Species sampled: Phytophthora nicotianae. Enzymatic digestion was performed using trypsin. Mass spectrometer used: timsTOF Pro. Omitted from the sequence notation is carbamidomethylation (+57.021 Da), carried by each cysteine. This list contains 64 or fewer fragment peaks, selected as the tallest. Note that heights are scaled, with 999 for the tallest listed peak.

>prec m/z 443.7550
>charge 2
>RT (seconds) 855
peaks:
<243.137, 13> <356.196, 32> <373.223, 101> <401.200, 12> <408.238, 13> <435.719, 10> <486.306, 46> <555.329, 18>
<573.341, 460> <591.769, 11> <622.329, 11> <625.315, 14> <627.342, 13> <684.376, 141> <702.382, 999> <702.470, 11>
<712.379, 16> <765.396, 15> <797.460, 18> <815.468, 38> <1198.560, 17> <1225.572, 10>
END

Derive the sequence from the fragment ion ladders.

Precursor m/z = 443.7550, charge = 2+, neutral mass = 885.495 Da.

y fragments, read from the C-terminus, starting with one water and one proton (19.018):
y(n) 373.223: +354.205 = a gap that this step does not resolve
y(n) 486.306: +113.083 = L/I
y(n) 573.341: +87.035 = S
y(n) 702.382: +129.041 = E
y(n) 815.468: +113.086 = L/I
Spacing between the final y ion and MH+: 71.03 = A

These steps get as far as ALESL(354.205 Da), leaving the gaps open. Any L could be I.

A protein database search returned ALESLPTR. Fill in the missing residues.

PTR accounts for the 354.205 gap (calc. 354.202).
The peptide's calculated mass is 885.492 Da.

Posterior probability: 99%
Explained peaks:
m/z 243.14: LE internal
m/z 356.20: y(3)-NH3+
m/z 373.22: y(3)+
m/z 401.20: b(4)+
m/z 408.24: y(7)++
m/z 486.31: y(4)+
m/z 555.33: y(5)-H2O+
m/z 573.34: y(5)+
m/z 684.38: y(6)-H2O+
m/z 702.38: y(6)+
m/z 797.46: y(7)-H2O+
m/z 815.47: y(7)+